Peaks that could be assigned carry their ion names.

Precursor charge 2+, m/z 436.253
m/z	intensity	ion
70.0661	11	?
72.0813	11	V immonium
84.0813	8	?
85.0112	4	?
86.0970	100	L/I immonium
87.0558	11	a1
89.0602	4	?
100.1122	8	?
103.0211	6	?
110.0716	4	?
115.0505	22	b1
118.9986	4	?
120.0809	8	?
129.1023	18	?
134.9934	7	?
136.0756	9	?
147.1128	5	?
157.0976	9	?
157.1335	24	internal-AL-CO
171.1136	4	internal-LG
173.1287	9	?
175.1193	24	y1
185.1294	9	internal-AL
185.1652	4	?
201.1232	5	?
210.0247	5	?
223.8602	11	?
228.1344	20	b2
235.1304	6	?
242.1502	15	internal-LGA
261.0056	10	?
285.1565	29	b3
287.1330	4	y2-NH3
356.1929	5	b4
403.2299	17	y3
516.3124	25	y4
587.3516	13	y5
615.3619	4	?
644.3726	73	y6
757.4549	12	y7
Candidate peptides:
1. [Carbamyl]-ALGALVER (prob. 90%)
Elemental formula: C37H66N12O12
Bond coverage: 6 of 7
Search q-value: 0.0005
Source protein: eIF-2-alpha kinase activator GCN1 (GCN1, P33892)
Protein positions: 1630-1637
Precursor neutral mass: 870.491 Da

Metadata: Species listed for the study: Chlamydomonas reinhardtii and Saccharomyces cerevisiae. Sample details: material: cell lysate; medium: full medium with 2% glucose; extract: GFP-Trap co-immunoprecipitation, on-bead tryptic digest. Digestion protease: trypsin. Note that the instrument was Q Exactive HF. Fragments with a clear isotope pattern were recalculated as singly charged ions.